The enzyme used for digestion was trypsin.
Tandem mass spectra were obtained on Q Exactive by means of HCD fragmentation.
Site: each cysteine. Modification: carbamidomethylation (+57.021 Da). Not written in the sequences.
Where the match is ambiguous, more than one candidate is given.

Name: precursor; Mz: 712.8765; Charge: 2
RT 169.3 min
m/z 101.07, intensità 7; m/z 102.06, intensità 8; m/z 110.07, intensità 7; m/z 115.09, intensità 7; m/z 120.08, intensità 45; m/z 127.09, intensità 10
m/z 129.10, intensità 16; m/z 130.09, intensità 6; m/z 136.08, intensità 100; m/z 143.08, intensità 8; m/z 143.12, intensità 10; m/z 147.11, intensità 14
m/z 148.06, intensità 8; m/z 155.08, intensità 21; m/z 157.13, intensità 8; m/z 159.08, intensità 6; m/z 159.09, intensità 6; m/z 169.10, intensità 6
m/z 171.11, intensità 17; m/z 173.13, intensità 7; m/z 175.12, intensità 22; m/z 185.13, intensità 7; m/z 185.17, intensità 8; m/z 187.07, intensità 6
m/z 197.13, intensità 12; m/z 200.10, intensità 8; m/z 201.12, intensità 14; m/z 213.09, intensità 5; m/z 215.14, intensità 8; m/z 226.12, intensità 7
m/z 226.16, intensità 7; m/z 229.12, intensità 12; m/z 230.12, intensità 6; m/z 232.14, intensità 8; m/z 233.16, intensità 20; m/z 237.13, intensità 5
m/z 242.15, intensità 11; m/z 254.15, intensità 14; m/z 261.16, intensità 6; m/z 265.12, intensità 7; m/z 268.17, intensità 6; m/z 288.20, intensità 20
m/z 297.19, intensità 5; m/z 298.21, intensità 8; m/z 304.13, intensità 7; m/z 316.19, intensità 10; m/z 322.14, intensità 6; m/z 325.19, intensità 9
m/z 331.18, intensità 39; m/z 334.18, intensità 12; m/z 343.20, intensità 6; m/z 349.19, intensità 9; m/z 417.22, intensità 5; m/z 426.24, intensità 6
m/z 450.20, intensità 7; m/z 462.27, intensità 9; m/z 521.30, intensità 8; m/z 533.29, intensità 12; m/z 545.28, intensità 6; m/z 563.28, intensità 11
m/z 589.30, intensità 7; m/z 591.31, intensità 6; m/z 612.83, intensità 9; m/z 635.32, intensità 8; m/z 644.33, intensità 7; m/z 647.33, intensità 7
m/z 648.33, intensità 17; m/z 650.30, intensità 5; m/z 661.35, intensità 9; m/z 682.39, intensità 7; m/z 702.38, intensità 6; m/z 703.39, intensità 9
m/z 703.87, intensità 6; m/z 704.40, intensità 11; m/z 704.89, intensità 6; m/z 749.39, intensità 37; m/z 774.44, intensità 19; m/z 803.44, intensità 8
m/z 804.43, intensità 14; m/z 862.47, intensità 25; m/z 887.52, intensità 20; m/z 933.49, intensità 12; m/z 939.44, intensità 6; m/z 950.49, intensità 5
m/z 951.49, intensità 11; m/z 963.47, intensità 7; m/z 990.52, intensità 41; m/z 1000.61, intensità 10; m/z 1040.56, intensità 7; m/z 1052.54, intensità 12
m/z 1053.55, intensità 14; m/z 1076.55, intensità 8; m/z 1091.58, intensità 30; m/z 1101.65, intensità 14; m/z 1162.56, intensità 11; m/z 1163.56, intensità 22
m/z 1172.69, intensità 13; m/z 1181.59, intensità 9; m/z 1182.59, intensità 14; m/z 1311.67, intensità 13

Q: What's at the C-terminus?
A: Residue: lysine (K).

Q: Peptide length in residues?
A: Length: 13 residues.

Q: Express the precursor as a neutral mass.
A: The expression (m/z − 1.00728) × 2 evaluates to 1423.738 Da.

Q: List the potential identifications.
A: {"LGYTAAVTGELW[+15.9949]K": "90%"}

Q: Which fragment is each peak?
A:
ion	m/z
imm(Y)	136.08
y(9)+	990.52
y(2)-H2O+	331.18
y(6)+	749.39
y(10)+	1091.58
b(2)+	171.11
y(5)+	648.33
y(1)-H2O+	129.10
y(1)+	147.11
y(12)+	1311.67
b(3)+	334.18
int AAV	242.15
a(2)+	143.12
y(3)+	462.27
y(2)+	349.19
b(11)+	1076.55
imm(E)	102.06
int GYT-H2O	304.13
b(10)+	963.47
y(12)-H2O++	647.33
int GYT	322.14
y(4)+	591.31
parent-H2O++	703.87
y(1)-NH3+	130.09
imm(W)	159.09
b(4)-H2O+	417.22

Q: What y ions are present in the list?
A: y1, y2, y3, y4, y5, y6, y9, y10 and y12.

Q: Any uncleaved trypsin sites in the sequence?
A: Zero.